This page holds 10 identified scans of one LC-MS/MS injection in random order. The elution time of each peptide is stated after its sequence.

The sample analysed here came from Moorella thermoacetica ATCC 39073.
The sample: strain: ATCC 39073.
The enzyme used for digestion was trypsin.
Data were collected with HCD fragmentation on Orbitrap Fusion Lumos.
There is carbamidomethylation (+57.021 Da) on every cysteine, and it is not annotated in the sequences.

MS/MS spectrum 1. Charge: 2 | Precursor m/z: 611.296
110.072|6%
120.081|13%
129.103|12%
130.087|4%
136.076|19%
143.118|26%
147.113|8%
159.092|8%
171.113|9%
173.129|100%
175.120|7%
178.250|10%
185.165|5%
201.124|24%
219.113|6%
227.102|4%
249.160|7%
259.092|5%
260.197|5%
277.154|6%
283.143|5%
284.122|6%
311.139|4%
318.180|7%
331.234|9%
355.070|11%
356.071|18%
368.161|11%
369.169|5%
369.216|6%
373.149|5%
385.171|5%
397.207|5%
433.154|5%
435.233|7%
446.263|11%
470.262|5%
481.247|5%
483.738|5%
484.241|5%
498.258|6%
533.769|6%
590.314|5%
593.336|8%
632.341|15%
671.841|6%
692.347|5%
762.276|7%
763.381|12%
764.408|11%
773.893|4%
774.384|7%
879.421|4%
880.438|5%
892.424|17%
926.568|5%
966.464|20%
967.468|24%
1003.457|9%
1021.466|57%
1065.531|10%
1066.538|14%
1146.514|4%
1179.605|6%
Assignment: TVEEMWDAIK
Match probability: 99%
Close rivals: nothing close
Annotation: y1-H2O at 129.103, y1-NH3 at 130.087, y1 at 147.113, imm W at 159.092, a2 at 173.129, b2 at 201.124, internal-EE at 259.092, y2 at 260.197, y3 at 331.234, internal-WDA at 373.149, internal-MWD at 433.154, y4 at 446.263, y5 at 632.341, y6 at 763.381, y7 at 892.424, y8-H2O at 1003.457, y8 at 1021.466
Another precursor seems to contribute: GILGFYLVSDGGSKPYR, 3+, precursor 610.32. Ions: b2 at 171.113, y1 at 175.120, y3 at 435.233, y7 at 764.408, y9 at 966.464, y10 at 1065.531, b12 at 1179.605
Eluted at 83.2 min

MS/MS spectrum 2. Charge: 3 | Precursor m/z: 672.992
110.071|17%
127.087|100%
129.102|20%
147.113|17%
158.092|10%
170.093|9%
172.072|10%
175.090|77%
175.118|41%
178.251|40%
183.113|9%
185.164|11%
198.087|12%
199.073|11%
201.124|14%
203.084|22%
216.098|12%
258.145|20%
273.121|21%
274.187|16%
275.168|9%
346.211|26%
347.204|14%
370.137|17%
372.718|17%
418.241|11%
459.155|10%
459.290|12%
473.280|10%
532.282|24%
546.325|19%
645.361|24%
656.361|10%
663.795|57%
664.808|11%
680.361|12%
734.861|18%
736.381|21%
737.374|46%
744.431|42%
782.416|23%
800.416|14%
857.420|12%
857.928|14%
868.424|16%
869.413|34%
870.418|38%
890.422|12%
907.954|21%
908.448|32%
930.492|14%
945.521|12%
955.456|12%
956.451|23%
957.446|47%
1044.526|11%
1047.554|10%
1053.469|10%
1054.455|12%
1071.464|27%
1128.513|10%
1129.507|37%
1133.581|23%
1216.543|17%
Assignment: AMTDLQSHSTSNPTSIAQK
Match probability: 99%
Close rivals: nothing close
Annotation: imm H at 110.071, y1-H2O at 129.102, y1 at 147.113, a2 at 175.090, b2 at 203.084, y2-NH3 at 258.145, y2 at 275.168, y3 at 346.211, y7^2 at 372.718, y4 at 459.290, y5 at 546.325, y14-NH3^2 at 734.861, y7 at 744.431, y16^2 at 857.420, y16^2+i at 857.928, y17^2 at 907.954, y17^2+i at 908.448, b10-H2O at 1054.455, y11 at 1133.581
Eluted at 34.2 min

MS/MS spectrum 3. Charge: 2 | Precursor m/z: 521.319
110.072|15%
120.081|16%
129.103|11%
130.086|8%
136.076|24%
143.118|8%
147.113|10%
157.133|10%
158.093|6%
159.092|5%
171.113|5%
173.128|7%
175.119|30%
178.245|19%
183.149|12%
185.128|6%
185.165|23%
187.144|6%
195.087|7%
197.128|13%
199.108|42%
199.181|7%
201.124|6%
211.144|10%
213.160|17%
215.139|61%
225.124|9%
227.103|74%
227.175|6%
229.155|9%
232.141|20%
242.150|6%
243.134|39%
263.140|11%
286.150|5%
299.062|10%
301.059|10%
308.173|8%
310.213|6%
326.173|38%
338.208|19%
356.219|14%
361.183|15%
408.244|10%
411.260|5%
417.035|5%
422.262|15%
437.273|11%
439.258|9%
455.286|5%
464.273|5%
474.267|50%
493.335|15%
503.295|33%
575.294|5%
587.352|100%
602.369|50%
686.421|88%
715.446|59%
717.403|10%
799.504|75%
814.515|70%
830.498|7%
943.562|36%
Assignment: EIIVLLEGR
Match probability: 99%
Close rivals: nothing close
Annotation: y1-NH3 at 158.093, y1 at 175.119, internal-IV-CO at 185.165, internal-II-CO at 199.181, internal-IV at 213.160, a2 at 215.139, b2-H2O at 225.124, internal-II at 227.175, y2 at 232.141, b2 at 243.134, b3-H2O at 338.208, b3 at 356.219, y3 at 361.183, b4-H2O at 437.273, b4 at 455.286, y4 at 474.267, y5 at 587.352, y6 at 686.421, y7 at 799.504
Eluted at 75.2 min

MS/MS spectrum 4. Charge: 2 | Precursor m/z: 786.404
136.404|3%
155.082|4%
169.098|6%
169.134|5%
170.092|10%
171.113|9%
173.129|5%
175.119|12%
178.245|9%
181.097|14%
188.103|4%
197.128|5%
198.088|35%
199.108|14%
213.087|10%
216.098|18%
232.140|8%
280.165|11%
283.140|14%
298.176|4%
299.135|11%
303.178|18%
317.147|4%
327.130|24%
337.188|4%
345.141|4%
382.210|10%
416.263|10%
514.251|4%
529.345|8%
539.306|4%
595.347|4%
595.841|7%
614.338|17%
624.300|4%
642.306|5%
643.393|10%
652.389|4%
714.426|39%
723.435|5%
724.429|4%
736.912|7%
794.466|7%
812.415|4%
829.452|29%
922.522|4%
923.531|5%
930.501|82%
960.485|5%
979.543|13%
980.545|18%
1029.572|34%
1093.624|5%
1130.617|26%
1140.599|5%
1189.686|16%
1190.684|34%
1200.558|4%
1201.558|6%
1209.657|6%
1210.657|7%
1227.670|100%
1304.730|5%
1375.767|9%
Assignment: GGTEPTVTDANLIAGR
Match probability: 99%
Close rivals: nothing close
Annotation: internal-PT-CO at 171.113, y1 at 175.119, internal-PT-H2O at 181.097, a3 at 188.103, b3-H2O at 198.088, internal-PT at 199.108, b3 at 216.098, y2 at 232.140, internal-PTV-H2O at 280.165, internal-PTV at 298.176, y3 at 303.178, a4 at 317.147, b4-H2O at 327.130, b4 at 345.141, y4 at 416.263, internal-PTVTD at 514.251, y5 at 529.345, y12^2 at 614.338, b7-H2O at 624.300, b7 at 642.306, y6 at 643.393, y7 at 714.426, y8 at 829.452, y9 at 930.501, y10 at 1029.572, y11 at 1130.617, y12-H2O at 1209.657, y12-H2O+i at 1210.657, y12 at 1227.670
Eluted at 52.7 min

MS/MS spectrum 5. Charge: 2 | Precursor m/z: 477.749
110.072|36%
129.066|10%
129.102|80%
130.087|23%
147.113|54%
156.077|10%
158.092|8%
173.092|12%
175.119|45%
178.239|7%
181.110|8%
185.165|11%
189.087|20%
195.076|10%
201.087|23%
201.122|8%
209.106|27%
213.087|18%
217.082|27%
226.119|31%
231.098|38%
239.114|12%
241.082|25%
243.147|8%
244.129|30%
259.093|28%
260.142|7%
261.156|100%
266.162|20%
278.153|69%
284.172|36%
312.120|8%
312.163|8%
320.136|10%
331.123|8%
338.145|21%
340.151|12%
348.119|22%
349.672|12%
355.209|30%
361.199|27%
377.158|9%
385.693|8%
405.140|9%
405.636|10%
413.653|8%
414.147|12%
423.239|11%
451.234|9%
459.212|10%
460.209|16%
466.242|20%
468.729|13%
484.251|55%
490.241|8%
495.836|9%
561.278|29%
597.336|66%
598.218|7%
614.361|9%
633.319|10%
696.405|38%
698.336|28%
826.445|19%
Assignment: EEVIEAHK
Match probability: 99%
Close rivals: nothing close
Annotation: imm H at 110.072, y1-H2O at 129.102, y1-NH3 at 130.087, y1 at 147.113, a2 at 231.098, b2-H2O at 241.082, b2 at 259.093, y2-H2O at 266.162, y2 at 284.172, internal-EAH-H2O at 320.136, internal-EAH at 338.145, b3-H2O at 340.151, y3 at 355.209, y4-H2O at 466.242, y4 at 484.251, y5 at 597.336, y6 at 696.405
Eluted at 11.2 min

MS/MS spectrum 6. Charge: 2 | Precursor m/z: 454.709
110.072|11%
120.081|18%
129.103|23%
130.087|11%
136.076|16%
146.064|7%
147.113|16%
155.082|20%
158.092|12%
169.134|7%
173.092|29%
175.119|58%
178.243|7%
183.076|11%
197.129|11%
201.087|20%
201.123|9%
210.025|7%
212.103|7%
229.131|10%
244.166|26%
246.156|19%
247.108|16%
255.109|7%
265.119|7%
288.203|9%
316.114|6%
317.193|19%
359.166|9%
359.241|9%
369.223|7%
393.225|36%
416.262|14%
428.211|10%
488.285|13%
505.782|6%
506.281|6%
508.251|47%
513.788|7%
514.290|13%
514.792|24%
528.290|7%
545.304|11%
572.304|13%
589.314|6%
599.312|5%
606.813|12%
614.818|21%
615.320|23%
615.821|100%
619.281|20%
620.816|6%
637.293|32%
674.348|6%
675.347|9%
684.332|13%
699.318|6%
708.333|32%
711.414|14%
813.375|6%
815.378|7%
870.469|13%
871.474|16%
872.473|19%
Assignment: EAAEDFAR
Match probability: 99%
Close rivals: nothing close
Annotation: imm F at 120.081, y1-NH3 at 158.092, a2 at 173.092, y1 at 175.119, b2-H2O at 183.076, b2 at 201.087, y2-NH3 at 229.131, y2 at 246.156, internal-AED at 316.114, y3 at 393.225, y4 at 508.251, y5-H2O at 619.281, y5 at 637.293, y6 at 708.333
Eluted at 22.0 min

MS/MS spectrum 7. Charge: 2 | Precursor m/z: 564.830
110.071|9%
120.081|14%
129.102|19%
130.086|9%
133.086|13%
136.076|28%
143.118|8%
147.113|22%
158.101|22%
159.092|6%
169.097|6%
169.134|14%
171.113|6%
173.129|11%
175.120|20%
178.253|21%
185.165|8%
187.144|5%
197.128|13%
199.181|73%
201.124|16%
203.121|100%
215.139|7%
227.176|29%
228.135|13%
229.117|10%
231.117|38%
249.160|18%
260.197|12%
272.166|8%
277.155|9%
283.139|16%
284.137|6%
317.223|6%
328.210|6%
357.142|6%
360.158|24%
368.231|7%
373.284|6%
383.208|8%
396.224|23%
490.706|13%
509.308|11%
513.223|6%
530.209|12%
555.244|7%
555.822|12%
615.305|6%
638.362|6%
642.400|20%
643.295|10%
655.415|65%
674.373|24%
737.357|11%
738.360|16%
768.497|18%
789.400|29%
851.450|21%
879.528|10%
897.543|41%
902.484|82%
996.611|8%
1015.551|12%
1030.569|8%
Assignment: IIIDGEDLIK
Match probability: 98%
Close rivals: nothing close
Annotation: y1-H2O at 129.102, y1-NH3 at 130.086, y1 at 147.113, a2 at 199.181, b2 at 227.176, y2 at 260.197, y3 at 373.284, p-H2O^2 at 555.822, y6 at 674.373, y7 at 789.400, b8-H2O at 851.450, y8 at 902.484
Another precursor seems to contribute: MVELPANLIK, 2+, precursor 564.33. Ions: b2 at 231.117, b3 at 360.158, y6 at 655.415, y7 at 768.497, y8 at 897.543, y9 at 996.611
Eluted at 71.8 min

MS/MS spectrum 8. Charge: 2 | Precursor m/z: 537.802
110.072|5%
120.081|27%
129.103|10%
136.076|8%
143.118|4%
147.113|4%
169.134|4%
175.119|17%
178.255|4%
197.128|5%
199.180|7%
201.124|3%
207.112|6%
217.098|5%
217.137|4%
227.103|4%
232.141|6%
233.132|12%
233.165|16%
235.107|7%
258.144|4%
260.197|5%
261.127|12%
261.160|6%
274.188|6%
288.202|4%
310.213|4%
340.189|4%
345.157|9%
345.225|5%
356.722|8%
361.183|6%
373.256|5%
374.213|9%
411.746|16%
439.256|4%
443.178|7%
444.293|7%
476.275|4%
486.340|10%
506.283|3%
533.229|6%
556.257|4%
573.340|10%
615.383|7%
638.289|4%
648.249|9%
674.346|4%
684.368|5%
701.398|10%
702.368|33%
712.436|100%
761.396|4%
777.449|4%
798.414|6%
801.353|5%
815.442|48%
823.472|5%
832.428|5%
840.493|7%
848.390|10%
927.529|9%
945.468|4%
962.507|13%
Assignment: FSQPELVVR
Match probability: 99%
Close rivals: nothing close
Annotation: imm F at 120.081, y1 at 175.119, a2 at 207.112, b2-H2O at 217.098, internal-PE at 227.103, b2 at 235.107, y2 at 274.188, internal-PEL at 340.189, b3-H2O at 345.157, y6^2 at 356.722, y3 at 373.256, y7-H2O^2 at 411.746, internal-PELV at 439.256, y4 at 486.340, y5 at 615.383, y6 at 712.436, y7-NH3 at 823.472, y7 at 840.493, y8 at 927.529
Eluted at 48.0 min

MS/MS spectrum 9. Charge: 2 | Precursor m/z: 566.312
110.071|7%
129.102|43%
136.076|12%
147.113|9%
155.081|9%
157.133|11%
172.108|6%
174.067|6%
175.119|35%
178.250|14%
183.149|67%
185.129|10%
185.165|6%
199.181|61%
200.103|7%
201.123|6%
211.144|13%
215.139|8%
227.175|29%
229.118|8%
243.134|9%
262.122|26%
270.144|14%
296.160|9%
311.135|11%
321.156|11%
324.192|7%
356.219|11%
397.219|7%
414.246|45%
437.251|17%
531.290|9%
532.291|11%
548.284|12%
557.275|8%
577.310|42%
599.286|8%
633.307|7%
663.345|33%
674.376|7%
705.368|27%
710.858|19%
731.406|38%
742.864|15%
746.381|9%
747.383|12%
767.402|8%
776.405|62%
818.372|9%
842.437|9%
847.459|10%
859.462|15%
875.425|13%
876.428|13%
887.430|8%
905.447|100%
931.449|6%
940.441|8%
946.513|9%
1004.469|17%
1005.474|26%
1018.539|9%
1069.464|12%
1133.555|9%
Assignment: LLEAQYPAAR
Match probability: 99%
Close rivals: nothing close
Annotation: imm Y at 136.076, y1 at 175.119, a2 at 199.181, b2 at 227.175, b3 at 356.219, y4-NH3 at 397.219, y4 at 414.246, y5 at 577.310, y6 at 705.368, y7 at 776.405, y8-H2O at 887.430, y8 at 905.447, y9 at 1018.539
Eluted at 36.6 min

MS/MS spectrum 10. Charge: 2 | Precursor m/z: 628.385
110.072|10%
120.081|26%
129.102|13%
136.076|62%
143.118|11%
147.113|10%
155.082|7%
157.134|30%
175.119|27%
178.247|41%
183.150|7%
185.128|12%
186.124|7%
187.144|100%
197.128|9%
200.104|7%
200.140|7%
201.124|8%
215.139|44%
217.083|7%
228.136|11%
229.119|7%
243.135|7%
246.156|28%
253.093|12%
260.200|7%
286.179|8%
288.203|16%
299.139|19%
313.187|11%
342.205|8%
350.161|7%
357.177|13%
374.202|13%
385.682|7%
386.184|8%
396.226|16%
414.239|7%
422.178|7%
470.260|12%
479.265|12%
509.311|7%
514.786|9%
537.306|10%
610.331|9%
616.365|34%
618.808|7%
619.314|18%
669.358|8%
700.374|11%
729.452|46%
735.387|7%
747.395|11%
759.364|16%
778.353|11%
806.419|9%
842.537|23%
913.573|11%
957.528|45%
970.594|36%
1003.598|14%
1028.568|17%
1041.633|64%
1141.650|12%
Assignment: TLAGAIIGADIIK
Match probability: 99%
Close rivals: nothing close
Annotation: y1-H2O at 129.102, y1 at 147.113, a2 at 187.144, b2-H2O at 197.128, internal-AGA at 200.104, b2 at 215.139, y2 at 260.200, b3 at 286.179, internal-LAGA at 313.187, internal-DII at 342.205, internal-IGAD at 357.177, b5-H2O at 396.226, b5 at 414.239, b6-H2O at 509.311, y6 at 616.365, y7 at 729.452, y8 at 842.537, y9 at 913.573, y10 at 970.594, y11 at 1041.633
Eluted at 85.0 min